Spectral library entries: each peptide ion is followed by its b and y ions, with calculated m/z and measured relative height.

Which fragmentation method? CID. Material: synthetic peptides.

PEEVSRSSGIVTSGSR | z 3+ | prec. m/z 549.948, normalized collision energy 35
175.119/7 (y1)
227.103/82 (b2)
254.130/8 (y5++)
262.151/4 (y2)
303.664/15 (y6++)
319.172/37 (y3)
349.677/22 (b6++)
356.145/56 (b3)
360.206/2 (y7++)
393.193/15 (b7++)
406.204/124 (y4)
432.233/2 (y9++)
436.709/38 (b8++)
455.214/30 (b4)
465.220/81 (b9++)
475.749/12 (y10++)
507.252/442 (y5)
521.762/132 (b10++)
553.799/5 (y11++)
571.296/152 (b11++)
597.315/172 (y12++)
606.321/192 (y6)
646.849/257 (y13++)
665.336/20 (b13++)
693.847/12 (b14++)
698.347/14 (b6)
711.371/999 (y14++)
719.405/14 (y7)
737.363/13 (b15++)
775.892/477 (y15++)
776.426/477 (y8)
785.379/10 (b7)
863.458/10 (y9)
872.411/21 (b8)
929.432/60 (b9)
950.490/9 (y10)
1042.516/76 (b10)
1141.585/11 (b11)
1193.623/1 (y12)
1242.632/1 (b12)

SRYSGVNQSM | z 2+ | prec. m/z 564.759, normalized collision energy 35
237.090/338 (y2)
244.140/85 (b2)
276.132/10 (b5++)
365.149/93 (y3)
382.688/45 (b7++)
407.204/95 (b3)
446.717/140 (b8++)
479.192/574 (y4)
490.233/843 (b9++)
494.236/241 (b4)
521.243/25 (y9++)
578.260/23 (y5)
635.282/92 (y6)
650.326/999 (b6)
722.314/72 (y7)
764.369/255 (b7)
885.377/119 (y8)
892.427/681 (b8)
979.459/218 (b9)

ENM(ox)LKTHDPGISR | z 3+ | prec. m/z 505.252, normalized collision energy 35
175.119/68 (y1)
244.093/68 (b2)
262.151/41 (y2)
265.158/230 (y5++)
316.657/15 (b5++)
322.672/55 (y6++)
367.181/28 (b6++)
375.235/69 (y3)
391.128/75 (b3)
391.201/75 (y7++)
432.257/145 (y4)
435.711/89 (b7++)
493.224/999 (b8++)
505.773/12 (y9++)
529.309/729 (y5)
541.750/57 (b9++)
562.315/90 (y10++)
570.261/62 (b10++)
626.803/498 (b11++)
632.307/148 (b5)
635.832/81 (y11++)
644.336/98 (y6)
670.319/73 (b12++)
692.854/92 (y12++)
733.355/23 (b6)
781.395/51 (y7)
870.414/6 (b7)
882.443/39 (y8)
985.441/26 (b8)
1010.538/8 (y9)

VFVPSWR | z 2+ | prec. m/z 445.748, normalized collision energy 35
175.119/66 (y1)
247.144/543 (b2)
273.145/30 (y4++)
322.679/130 (y5++)
346.213/428 (b3)
361.198/20 (y2)
396.214/20 (y6++)
443.265/1 (b4)
448.230/1 (y3)
530.297/4 (b5)
545.283/999 (y4)
644.352/440 (y5)
716.377/10 (b6)
791.420/16 (y6)

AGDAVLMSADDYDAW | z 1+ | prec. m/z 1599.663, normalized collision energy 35
527.282/30 (b6)
554.225/38 (y4)
658.323/123 (b7)
669.251/12 (y5)
745.355/53 (b8)
784.278/7 (y6)
816.392/68 (b9)
855.316/16 (y7)
931.419/96 (b10)
942.348/165 (y8)
1046.446/193 (b11)
1073.388/162 (y9)
1186.472/240 (y10)
1209.509/352 (b12)
1285.541/23 (y11)
1324.536/494 (b13)
1356.578/24 (y12)
1395.573/999 (b14)
1471.605/8 (y13)
1528.626/13 (y14)

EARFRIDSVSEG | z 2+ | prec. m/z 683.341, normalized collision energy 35
205.082/5 (y2)
292.114/35 (y3)
357.188/32 (b3)
387.224/27 (b6++)
444.738/957 (b7++)
478.214/23 (y5)
488.254/64 (b8++)
504.257/10 (b4)
505.251/5 (y9++)
537.788/38 (b9++)
581.304/91 (b10++)
583.302/27 (y10++)
618.820/999 (y11++)
645.826/356 (b11++)
660.358/30 (b5)
706.325/9 (y7)
773.442/22 (b6)
862.427/16 (y8)
888.469/25 (b7)
1009.495/62 (y9)
1074.569/2 (b9)
1161.601/1 (b10)

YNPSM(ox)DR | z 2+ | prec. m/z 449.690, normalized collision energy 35
175.119/27 (y1)
278.114/547 (b2)
290.146/16 (y2)
311.137/177 (y5++)
368.158/21 (y6++)
375.166/6 (b3)
437.181/36 (y3)
462.198/3 (b4)
524.213/18 (y4)
609.234/11 (b5)
621.266/999 (y5)
724.261/16 (b6)
735.309/11 (y6)